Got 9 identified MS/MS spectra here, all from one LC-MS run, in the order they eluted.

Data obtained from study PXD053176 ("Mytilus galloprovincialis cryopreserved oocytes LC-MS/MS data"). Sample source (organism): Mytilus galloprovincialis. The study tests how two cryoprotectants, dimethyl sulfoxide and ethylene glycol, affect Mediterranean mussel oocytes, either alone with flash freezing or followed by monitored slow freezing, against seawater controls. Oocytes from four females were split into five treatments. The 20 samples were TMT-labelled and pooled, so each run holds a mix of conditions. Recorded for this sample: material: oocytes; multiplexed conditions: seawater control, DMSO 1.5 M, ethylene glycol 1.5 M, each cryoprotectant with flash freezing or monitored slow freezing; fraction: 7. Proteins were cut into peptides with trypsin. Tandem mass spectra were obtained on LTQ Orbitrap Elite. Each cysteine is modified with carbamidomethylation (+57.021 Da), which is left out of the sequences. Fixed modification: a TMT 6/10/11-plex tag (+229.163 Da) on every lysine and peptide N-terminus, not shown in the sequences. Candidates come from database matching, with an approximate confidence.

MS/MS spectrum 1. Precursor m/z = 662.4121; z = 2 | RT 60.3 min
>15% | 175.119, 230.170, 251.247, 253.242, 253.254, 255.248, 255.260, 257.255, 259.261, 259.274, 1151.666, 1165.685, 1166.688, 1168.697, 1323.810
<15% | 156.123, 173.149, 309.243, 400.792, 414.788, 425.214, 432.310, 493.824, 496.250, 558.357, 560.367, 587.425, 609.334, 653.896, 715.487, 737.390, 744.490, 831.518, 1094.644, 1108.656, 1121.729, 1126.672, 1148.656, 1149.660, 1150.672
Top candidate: KQIASYR 90%
Modified residues: only the fixed ones | Cleavages seen: 6 of 6
Fragment assignments:
y1 175.12
cleaved tag 230.17
y3 425.21
b5(2+) 493.82
y4 496.25
b1 587.43
y5 609.33
p-NH3(2+) 653.90
b2 715.49
y6 737.39
p 1323.81

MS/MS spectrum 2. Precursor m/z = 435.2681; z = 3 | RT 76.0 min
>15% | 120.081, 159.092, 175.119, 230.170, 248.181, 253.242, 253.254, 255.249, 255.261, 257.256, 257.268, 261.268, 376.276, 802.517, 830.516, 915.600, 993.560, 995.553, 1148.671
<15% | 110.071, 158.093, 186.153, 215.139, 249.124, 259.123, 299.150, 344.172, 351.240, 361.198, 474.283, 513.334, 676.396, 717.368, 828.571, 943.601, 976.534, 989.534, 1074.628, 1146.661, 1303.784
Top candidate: KGGELWR 99%
Modified residues: only the fixed ones | Cleavages seen: 5 of 6
Fragment assignments:
y1-NH3 158.09
imm(W) 159.09
y1 175.12
cleaved tag 230.17
y2-NH3 344.17
b3(2+) 351.24
y2 361.20
y3 474.28
y6 717.37
a4 802.52
b4 830.52
a5 915.60
b5 943.60
p 1303.78

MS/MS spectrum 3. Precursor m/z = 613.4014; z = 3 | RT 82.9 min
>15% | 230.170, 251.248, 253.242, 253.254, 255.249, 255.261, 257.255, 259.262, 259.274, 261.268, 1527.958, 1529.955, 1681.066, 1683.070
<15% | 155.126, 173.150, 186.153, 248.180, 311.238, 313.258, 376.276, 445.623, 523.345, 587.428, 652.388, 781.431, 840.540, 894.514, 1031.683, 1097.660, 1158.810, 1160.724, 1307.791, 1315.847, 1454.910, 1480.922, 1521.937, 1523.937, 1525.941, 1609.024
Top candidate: KKLEEFK 90%
Modified residues: only the fixed ones | Cleavages seen: 6 of 6
Fragment assignments:
cleaved tag 230.17
y1 376.28
y2 523.35
b1 587.43
y3 652.39
y4 781.43
y5 894.51
b5 1315.85

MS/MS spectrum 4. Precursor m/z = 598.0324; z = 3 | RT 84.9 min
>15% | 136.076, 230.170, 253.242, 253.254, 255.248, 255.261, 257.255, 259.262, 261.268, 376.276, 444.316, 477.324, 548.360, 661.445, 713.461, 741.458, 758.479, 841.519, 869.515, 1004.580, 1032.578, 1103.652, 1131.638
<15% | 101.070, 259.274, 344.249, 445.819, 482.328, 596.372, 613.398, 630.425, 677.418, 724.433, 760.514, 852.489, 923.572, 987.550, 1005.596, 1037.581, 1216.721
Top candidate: RINQQYVIATK 99%
Modified residues: only the fixed ones | Cleavages seen: 8 of 10
Fragment assignments:
imm(Q) 101.07
imm(Y) 136.08
cleaved tag 230.17
y1 376.28
y2 477.32
b2-NH3 482.33
y3 548.36
b3-NH3 596.37
b3 613.40
y4 661.45
a4 713.46
b4-NH3 724.43
b4 741.46
y5 760.51
a5 841.52
b5-NH3 852.49
b5 869.52
y6 923.57
a6 1004.58
b6 1032.58
a7 1103.65
b7 1131.64

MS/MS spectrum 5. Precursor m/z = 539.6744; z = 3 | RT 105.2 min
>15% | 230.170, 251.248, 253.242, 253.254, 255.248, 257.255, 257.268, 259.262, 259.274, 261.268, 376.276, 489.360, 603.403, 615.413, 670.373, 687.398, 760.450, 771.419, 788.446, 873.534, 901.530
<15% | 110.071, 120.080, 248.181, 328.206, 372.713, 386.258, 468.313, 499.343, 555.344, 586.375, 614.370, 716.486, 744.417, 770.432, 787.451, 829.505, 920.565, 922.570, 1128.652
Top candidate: RVSDTLINLK 99%
Modified residues: only the fixed ones | Cleavages seen: 6 of 9
Fragment assignments:
cleaved tag 230.17
y1 376.28
b2-NH3 468.31
y2 489.36
b3-NH3 555.34
y3-NH3 586.38
y3 603.40
b4-NH3 670.37
b4 687.40
y4 716.49
a5 760.45
b5-H2O 770.43
b5-NH3 771.42
b5 788.45
a6 873.53
b6 901.53
b8 1128.65

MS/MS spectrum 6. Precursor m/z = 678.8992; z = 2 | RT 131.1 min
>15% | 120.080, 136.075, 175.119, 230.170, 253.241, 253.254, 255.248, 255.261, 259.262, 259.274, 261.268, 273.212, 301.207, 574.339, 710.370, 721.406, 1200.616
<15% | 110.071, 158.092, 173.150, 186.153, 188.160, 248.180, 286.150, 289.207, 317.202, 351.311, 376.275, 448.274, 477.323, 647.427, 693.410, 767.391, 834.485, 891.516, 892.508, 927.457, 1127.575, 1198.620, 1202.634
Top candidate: AFFDGITK 90%
Modified residues: only the fixed ones | Cleavages seen: 6 of 7
Fragment assignments:
imm(F) 120.08
cleaved tag 230.17
a1 273.21
b1 301.21
y1 376.28
b2 448.27
y2 477.32
y4 647.43
b4 710.37
b5 767.39
y6-H2O 891.52

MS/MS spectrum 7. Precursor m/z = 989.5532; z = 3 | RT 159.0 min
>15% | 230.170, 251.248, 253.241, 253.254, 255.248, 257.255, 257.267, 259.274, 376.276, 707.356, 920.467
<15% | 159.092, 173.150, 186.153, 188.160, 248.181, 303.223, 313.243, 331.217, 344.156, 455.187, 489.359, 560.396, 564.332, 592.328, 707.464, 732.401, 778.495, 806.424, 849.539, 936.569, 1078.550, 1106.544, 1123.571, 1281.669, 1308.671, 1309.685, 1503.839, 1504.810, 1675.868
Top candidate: TNFDVNWKPDNQISAAFALK 99%
Modified residues: only the fixed ones | Cleavages seen: 15 of 19
Fragment assignments:
imm(W) 159.09
cleaved tag 230.17
a1 303.22
b1 331.22
y1 376.28
PDNQ internal 455.19
y2 489.36
y3 560.40
a3 564.33
b3 592.33
b4 707.36
y4 707.46
b8(2+) 732.40
y5 778.50
b5 806.42
y6 849.54
b6 920.47
y7 936.57
a7 1078.55
b7 1106.54
y12 1503.84
b10 1675.87

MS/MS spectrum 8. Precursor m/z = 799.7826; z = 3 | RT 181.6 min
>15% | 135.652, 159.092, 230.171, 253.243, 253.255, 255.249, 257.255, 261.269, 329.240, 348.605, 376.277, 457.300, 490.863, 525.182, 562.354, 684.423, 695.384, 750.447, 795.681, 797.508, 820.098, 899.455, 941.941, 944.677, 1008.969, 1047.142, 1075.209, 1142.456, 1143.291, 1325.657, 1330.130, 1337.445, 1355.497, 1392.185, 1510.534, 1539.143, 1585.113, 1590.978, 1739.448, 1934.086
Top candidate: VQLNLQGNDPIVEWWK 90%
Modified residues: only the fixed ones | Cleavages seen: 6 of 15
Fragment assignments:
imm(W) 159.09
cleaved tag 230.17
b1 329.24
y1 376.28
b2 457.30
y2 562.35
b4 684.42
b5 797.51

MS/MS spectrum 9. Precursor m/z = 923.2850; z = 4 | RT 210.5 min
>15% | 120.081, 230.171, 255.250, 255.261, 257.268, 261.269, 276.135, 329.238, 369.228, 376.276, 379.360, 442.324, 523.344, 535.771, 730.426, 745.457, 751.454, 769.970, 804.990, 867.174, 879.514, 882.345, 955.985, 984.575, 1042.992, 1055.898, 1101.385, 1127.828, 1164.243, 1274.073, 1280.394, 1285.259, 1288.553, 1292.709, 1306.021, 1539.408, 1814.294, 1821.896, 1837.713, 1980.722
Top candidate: VIVAINKDPEAPIFQVADYGLVQDLFK 90%
Modified residues: only the fixed ones | Cleavages seen: 7 of 26
Fragment assignments:
imm(F) 120.08
cleaved tag 230.17
b1 329.24
y1 376.28
b2 442.32
y2 523.34
y4 751.45
b11(2+) 804.99
y5 879.51